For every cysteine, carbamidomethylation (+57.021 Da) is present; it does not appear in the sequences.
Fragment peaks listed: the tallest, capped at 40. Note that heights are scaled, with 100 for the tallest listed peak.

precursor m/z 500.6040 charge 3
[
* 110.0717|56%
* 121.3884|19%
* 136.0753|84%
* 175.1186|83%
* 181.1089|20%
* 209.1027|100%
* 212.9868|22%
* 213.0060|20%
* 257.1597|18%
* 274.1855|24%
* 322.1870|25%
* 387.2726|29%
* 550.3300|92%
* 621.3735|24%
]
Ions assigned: 110.0717 is imm(H) | 136.0753 is imm(Y) | 175.1186 is y(1) | 181.1089 is a(2) | 209.1027 is b(2) | 257.1597 is y(2)-NH3 | 274.1855 is y(2) | 322.1870 is b(3) | 387.2726 is y(3) | 550.3300 is y(4) | 621.3735 is y(5)
First choice: AHLELGGNSAYIVR, almost certain, 99%
Formula: C66H106N20O20
Theoretical neutral mass: 1498.7892 Da
Precursor mass error: +0.6 ppm
Cleavages seen: 7 of 13
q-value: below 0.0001
Order taken from the database: A1-H2, E4-S9

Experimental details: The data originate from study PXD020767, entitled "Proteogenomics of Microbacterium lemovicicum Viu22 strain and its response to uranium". Sample source (organism): Microbacterium sp. LEw-1055. Sample details: strain: Viu22. Proteins were subjected to digestion with trypsin. Acquired on Q Exactive HF.